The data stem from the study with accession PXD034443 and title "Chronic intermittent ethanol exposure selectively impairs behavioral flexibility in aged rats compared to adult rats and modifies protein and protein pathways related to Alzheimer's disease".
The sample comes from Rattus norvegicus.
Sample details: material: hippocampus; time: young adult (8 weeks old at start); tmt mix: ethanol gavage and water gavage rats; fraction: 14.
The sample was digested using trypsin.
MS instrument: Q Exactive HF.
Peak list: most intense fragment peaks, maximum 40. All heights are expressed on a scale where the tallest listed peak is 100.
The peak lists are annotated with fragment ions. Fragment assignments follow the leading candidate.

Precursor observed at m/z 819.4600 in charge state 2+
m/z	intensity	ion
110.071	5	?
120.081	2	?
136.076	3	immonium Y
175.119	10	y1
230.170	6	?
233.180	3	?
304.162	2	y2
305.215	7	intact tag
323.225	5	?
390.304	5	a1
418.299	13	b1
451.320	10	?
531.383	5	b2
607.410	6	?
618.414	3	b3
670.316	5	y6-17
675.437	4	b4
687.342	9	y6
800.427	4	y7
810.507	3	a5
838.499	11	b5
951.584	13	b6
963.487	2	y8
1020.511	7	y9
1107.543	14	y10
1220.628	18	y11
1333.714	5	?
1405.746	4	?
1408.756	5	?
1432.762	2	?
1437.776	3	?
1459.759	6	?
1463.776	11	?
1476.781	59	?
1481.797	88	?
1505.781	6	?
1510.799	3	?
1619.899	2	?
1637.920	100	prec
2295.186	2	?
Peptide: [+304.2071]-LLSGYLPANTER - 0.99
Molecular formula: C67[13C]7H121N17[15N]2O22 | Error: -3.3 ppm | Matched intensity: 51% | Bonds covered: 8 of 11 | From protein: TBC domain-containing protein (Tbc1d22b, A6JJV3) | Protein positions: 222-233 | Stretches of unproven order: P7-T10